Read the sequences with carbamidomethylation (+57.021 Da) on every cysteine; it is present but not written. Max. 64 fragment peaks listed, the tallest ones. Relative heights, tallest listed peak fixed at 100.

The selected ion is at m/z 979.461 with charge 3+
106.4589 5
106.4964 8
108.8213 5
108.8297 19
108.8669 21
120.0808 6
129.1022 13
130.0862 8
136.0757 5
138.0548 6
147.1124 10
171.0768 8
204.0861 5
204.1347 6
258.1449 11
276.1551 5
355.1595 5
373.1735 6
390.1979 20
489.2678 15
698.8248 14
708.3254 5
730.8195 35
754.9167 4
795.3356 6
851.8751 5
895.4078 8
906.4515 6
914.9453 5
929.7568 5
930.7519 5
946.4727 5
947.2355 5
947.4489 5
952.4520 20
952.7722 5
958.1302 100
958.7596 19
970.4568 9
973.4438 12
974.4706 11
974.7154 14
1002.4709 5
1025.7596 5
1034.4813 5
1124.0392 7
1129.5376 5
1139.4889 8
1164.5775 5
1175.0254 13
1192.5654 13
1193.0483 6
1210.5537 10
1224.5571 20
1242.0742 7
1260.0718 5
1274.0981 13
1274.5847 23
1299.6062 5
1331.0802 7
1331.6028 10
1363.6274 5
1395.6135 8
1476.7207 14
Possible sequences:
- [Acetyl]-AGRSM[Oxidation]QAARCPTDELSLTNCAVVNEK - secure
PTMs: acetylation on the N-terminus and oxidation on M5 | Chemical formula: C117H198N38O44S3 | Calculated mass: 2935.3586 Da | Order not shown by the fragments: A1-G2, R3-D13, N19-C20
Annotation: 129.1022: y1-H2O; 130.0862: y1-NH3; 147.1124: y1; 171.0768: b2; 258.1449: y2-H2O; 276.1551: y2; 373.1735: y3-NH3; 390.1979: y3; 489.2678: y4; 730.8195: b13^2; 795.3356: b14^2; 851.8751: b15^2; 895.4078: b16^2; 958.1302: prec-CH4SO^3; 970.4568: b9-NH3; 973.4438: prec-H2O^3; 1002.4709: b18^2; 1034.4813: y9; 1139.4889: b20^2; 1175.0254: b21^2; 1224.5571: b22^2; 1274.0981: b23^2; 1395.6135: b25^2; 1476.7207: y13

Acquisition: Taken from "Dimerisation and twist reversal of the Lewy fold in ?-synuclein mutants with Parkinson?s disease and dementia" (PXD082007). The biological material was derived from Homo sapiens. Sample details: material: brain; extract: sarkosyl-insoluble fraction; method: label-free LC-MS/MS, Q Exactive Plus. Proteolytic enzyme: trypsin. Method used for fragmentation: HCD.